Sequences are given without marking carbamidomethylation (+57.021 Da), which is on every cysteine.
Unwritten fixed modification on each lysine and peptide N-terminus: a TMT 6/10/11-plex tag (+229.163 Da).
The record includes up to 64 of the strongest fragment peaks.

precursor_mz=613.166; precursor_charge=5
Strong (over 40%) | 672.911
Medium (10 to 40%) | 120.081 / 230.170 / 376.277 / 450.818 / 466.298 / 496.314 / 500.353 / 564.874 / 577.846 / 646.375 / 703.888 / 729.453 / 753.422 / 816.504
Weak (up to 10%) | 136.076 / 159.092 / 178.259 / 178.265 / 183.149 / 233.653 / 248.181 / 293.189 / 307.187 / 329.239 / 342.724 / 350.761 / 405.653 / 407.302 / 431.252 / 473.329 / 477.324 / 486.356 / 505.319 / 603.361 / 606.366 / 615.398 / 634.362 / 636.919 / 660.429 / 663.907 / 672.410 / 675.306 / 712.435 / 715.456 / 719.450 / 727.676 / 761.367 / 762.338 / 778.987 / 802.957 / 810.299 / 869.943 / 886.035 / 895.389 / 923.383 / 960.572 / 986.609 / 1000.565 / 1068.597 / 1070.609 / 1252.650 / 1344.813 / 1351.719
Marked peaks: {"y1 +K": 376.277, "y2 +E": 505.319, "y3 +E": 634.362, "y4(2+) +K": 496.314, "y5(2+) +Y": 577.846, "y6(2+) +H": 646.375, "y6(3+)": 431.252, "y7(2+) +D": 703.888, "y8(2+) +V": 753.422, "y9(2+) +V": 802.957, "b2(2+) +KL": 350.761, "b3(2+) +I": 407.302, "b4(2+) +S": 450.818, "b5(2+) +V": 500.353, "b6(2+) +E": 564.874, "b7(2+) +T": 615.398, "b8 +D": 1344.813, "b8(2+)": 672.911, "b9(2+) +I": 729.453, "b10(2+) +V": 778.987, "b12(2+) +VD": 886.035, "b8-H2O(2+)": 663.907, "immonium Y": 136.076, "tag ion": 230.170}
Shortlist:
1. KLISVETDIVVDHYKEEK 99%
Mods: only the fixed ones; Theoretical neutral mass: 3060.7882 Da; Intensity explained: 61%; Bonds covered: 16 of 17; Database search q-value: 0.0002; Observed mass: 3060.794 Da; Order not shown by the fragments: K1-L2

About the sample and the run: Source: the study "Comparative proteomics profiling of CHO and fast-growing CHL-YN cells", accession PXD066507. This one is from Cricetulus griseus. The peptides result from digestion with trypsin. Fragmentation: HCD; instrument: Orbitrap Fusion Lumos.